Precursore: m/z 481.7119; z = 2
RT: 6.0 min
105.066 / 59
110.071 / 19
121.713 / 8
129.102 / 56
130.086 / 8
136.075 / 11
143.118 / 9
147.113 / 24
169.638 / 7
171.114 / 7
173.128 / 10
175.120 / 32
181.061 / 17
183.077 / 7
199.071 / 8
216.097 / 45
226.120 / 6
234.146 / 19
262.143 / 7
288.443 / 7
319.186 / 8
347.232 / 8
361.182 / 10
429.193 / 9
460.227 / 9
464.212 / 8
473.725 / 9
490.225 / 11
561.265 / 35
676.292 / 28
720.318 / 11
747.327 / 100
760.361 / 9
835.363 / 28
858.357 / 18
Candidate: SQADAEADR
Match confidence: almost certain
Precursor mass error: -0.9 ppm | Share of listed intensity explained: 44% | Bonds covered: 6 of 8 | Precursor neutral mass: 961.409 Da | Order not fixed by the main ion series: S1-Q2, A7-D8
Assigned peaks:
175.120,y1
199.071,b2-NH3
216.097,b2
361.182,y3
429.193,y8-H2O²⁺
490.225,y4
561.265,y5
676.292,y6
747.327,y7
858.357,y8-NH3

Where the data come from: The digestion used trypsin. Mass spectrometer: Orbitrap Exploris 240. Fragmentation method: HCD.